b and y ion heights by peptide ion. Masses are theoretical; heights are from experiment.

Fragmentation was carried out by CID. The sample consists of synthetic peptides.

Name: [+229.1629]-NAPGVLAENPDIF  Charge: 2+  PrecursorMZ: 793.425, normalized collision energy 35
    279.170   1 [y2]
    344.213   5 [b1]
    415.250   19 [b2]
    491.250   38 [y4]
    569.324   8 [b4]
    605.293   28 [y5]
    668.393   43 [b5]
    734.336   10 [y6]
    781.477   28 [b6]
    805.373   5 [y7]
    852.514   28 [b7]
    918.457   14 [y8]
    981.557   65 [b8]
    1095.600   100 [b9]
    1171.599   10 [y11]
    1242.636   3 [y12]
    1307.679   9 [b11]

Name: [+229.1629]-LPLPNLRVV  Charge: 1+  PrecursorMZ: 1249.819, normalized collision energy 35
    373.256   1 [y3]
    440.307   11 [b2]
    486.340   9 [y4]
    553.391   65 [b3]
    600.383   1 [y5]
    650.444   2 [b4]
    697.436   31 [y6]
    764.487   24 [b5]
    810.520   2 [y7]
    877.571   23 [b6]
    907.572   58 [y8]
    1033.672   100 [b7]
    1132.740   55 [b8]

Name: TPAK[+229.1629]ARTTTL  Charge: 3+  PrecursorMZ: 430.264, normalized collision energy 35
    132.102   4 [y1]
    199.108   3 [b2]
    233.150   6 [y2]
    270.145   3 [b3]
    314.205   17 [b4++]
    334.197   5 [y3]
    349.724   10 [b5++]
    478.298   6 [b7++]
    510.324   17 [y7++]
    528.822   25 [b8++]
    545.843   34 [y8++]
    579.346   100 [b9++]
    591.346   4 [y5]
    594.369   18 [y9++]
    662.383   11 [y6]

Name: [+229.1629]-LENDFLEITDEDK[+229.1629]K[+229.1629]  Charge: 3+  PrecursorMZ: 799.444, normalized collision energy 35
    343.254   8 [b1]
    367.270   100 [y2++]
    376.276   14 [y1]
    424.784   9 [y3++]
    472.297   12 [b2]
    489.305   57 [y4++]
    546.819   10 [y5++]
    586.340   6 [b3]
    597.343   12 [y6++]
    653.885   29 [y7++]
    701.367   53 [b4]
    718.406   6 [y8++]
    733.534   17 [y2]
    774.948   8 [y9++]
    848.561   80 [y3]
    905.996   9 [y11++]
    961.519   12 [b6]
    963.017   13 [y12++]
    977.603   5 [y4]
    1011.028   9 [b13++]
    1027.538   19 [y13++]
    1090.562   22 [b7]
    1092.630   13 [y5]
    1193.678   11 [y6]
    1203.646   6 [b8]
    1304.694   2 [b9]
    1306.762   5 [y7]
    1419.720   25 [b10]
    1435.804   2 [y8]
    1548.889   3 [y9]
    1663.790   27 [b12]

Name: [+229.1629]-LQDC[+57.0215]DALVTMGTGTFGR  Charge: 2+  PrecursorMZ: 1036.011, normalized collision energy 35
    343.254   16 [b1]
    379.209   2 [y3]
    464.221   2 [y9++]
    471.313   13 [b2]
    480.257   1 [y4]
    513.755   3 [y10++]
    537.278   5 [y5]
    586.340   71 [b3]
    638.326   4 [y6]
    695.347   13 [y7]
    743.345   2 [y14++]
    746.370   5 [b4]
    826.388   17 [y8]
    861.397   95 [b5]
    864.888   3 [y16++]
    927.435   36 [y9]
    932.435   27 [b6]
    1026.504   23 [y10]
    1045.519   20 [b7]
    1139.588   15 [y11]
    1144.587   39 [b8]
    1210.625   100 [y12]
    1245.635   10 [b9]
    1325.652   4 [y13]
    1376.675   6 [b10]
    1433.697   1 [b11]
    1485.682   60 [y14]
    1534.744   2 [b12]
    1591.766   2 [b13]
    1600.709   9 [y15]
    1728.768   13 [y16]
    1896.903   3 [b16]

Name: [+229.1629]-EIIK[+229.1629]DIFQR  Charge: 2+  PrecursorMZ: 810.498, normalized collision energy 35
    303.178   1 [y2]
    359.213   10 [b1]
    450.246   4 [y3]
    471.823   2 [b4++]
    472.297   9 [b2]
    518.311   1 [y6++]
    529.337   20 [b5++]
    563.330   91 [y4]
    574.853   2 [y7++]
    585.381   11 [b3]
    631.395   21 [y8++]
    659.413   7 [b7++]
    678.357   8 [y5]
    723.442   20 [b8++]
    942.639   8 [b4]
    1035.615   8 [y6]
    1057.666   100 [b5]
    1148.699   9 [y7]
    1170.750   5 [b6]
    1261.783   9 [y8]
    1317.818   4 [b7]
    1445.877   12 [b8]

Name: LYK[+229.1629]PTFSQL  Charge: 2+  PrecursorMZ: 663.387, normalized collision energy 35
    260.160   1 [y2]
    347.193   4 [y3]
    490.294   4 [b6++]
    494.261   5 [y4]
    525.313   17 [y7++]
    533.810   14 [b7++]
    595.309   1 [y5]
    597.840   100 [b8++]
    606.845   11 [y8++]
    634.413   74 [b3]
    692.361   59 [y6]
    832.513   5 [b5]
    979.581   13 [b6]
    1049.619   4 [y7]
    1066.613   7 [b7]